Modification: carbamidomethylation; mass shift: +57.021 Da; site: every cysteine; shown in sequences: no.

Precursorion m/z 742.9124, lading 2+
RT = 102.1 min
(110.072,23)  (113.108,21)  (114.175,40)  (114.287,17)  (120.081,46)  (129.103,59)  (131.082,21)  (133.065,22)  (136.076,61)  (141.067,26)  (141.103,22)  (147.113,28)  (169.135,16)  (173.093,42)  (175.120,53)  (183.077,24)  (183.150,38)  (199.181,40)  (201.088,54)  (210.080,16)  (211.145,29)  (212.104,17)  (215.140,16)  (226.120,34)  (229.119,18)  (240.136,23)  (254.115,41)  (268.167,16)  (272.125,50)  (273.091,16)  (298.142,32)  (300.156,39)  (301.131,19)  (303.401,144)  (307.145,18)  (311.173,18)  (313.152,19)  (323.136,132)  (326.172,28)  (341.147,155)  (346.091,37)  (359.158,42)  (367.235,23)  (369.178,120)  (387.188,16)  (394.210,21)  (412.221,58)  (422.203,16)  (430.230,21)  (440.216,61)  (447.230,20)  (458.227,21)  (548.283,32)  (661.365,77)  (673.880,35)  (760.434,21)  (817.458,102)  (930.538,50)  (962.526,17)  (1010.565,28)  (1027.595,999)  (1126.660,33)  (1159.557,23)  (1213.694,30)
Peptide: EAASVPLGVLTSGQR
How sure: 0.99
Precursor mass error: +7.3 ppm | Cleavages seen: 11 of 14 | Protein match: SD01848p (CPT2, Q8MQY1) | Position in protein: 309-323 | Neutral mass: 1483.810 Da
Annotated peaks:
a2+: 173.093
y1+: 175.120
b2-H2O+: 183.077
int. PL-CO: 183.150
b2+: 201.088
int. PL: 211.145
int. LT: 215.140
b3-H2O+: 254.115
int. PLG: 268.167
b3+: 272.125
b4-H2O+: 341.147
b4+: 359.158
int. VPLG: 367.235
a5+: 430.230
b5-H2O+: 440.216
y4+: 447.230
b5+: 458.227
y5+: 548.283
y6+: 661.365
y7+: 760.434
y8+: 817.458
y9+: 930.538
y10-NH3+: 1010.565
y10+: 1027.595
y11+: 1126.660
y12+: 1213.694

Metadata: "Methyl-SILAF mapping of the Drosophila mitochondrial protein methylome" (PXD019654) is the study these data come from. Taxon: Drosophila melanogaster. The digestion used trypsin. Fragmentation by HCD.